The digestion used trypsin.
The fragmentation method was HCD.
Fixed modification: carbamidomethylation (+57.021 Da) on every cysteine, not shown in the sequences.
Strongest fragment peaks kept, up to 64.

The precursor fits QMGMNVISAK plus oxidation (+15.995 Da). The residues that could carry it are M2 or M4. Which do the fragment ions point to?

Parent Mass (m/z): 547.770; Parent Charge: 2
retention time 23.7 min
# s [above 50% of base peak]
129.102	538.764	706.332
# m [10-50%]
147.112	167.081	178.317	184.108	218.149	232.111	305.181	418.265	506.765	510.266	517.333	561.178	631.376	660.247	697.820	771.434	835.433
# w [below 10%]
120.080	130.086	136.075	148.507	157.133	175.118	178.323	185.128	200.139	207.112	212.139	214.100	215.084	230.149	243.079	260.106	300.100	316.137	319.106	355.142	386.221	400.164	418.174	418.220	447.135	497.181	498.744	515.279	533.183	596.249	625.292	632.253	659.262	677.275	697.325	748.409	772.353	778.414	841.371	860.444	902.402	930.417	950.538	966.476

The modification is located at M4, i.e. QMGM(ox)NVISAK. Ion evidence (b2 at 260.106, y8++ at 418.220 and y8 at 835.433) fits M4, not M2.

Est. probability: 0.99
Identified fragments:
| m/z | ion |
|---|---|
| 147.112 | y1 |
| 218.149 | y2 |
| 305.181 | y3 |
| 418.265 | y4 |
| 517.333 | y5 |
| 631.376 | y6 |
| 778.414 | y7 |
| 835.433 | y8 |
| 418.220 | y8++ |
| 966.476 | y9 |
| 260.106 | b2 |
| 677.275 | b6 |
| 129.102 | y1-H2O |
| 130.086 | y1-NH3 |
| 200.139 | y2-H2O |
| 771.434 | y8-CH4SO |
| 386.221 | y8-CH4SO++ |
| 243.079 | b2-NH3 |
| 300.100 | b3-NH3 |
| 400.164 | b4-CH4SO |
| 447.135 | b4-NH3 |
| 561.178 | b5-NH3 |
| 659.262 | b6-H2O |
| 660.247 | b6-NH3 |
| 772.353 | b7-H2O |
| 930.417 | b9-H2O |
| 232.111 | a2 |
| 538.764 | precursor-H2O++ |
| 319.106 | GM(ox)N internal |
| 418.174 | GM(ox)NV internal |